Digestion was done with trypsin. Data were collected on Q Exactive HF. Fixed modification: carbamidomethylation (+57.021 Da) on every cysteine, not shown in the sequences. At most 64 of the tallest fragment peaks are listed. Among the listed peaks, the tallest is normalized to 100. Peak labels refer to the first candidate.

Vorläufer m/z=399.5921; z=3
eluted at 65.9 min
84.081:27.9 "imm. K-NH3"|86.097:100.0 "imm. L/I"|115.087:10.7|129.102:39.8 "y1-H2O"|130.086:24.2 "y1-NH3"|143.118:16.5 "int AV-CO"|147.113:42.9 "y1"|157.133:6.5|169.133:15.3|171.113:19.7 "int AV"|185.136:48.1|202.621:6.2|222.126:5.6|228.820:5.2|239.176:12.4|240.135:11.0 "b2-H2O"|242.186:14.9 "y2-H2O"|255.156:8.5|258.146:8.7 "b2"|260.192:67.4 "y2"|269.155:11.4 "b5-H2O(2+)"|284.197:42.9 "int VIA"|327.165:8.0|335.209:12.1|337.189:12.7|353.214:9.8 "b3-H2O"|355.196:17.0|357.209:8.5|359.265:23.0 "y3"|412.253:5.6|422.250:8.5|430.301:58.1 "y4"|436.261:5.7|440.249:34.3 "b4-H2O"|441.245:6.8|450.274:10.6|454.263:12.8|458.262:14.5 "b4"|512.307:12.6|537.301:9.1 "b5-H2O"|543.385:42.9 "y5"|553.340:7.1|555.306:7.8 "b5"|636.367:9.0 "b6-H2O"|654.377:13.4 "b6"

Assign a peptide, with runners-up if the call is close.
EKLSPVIAVLK
Probability: 99%

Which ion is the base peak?
m/z 86.097 is imm. L/I: the immonium ion of leucine or isoleucine.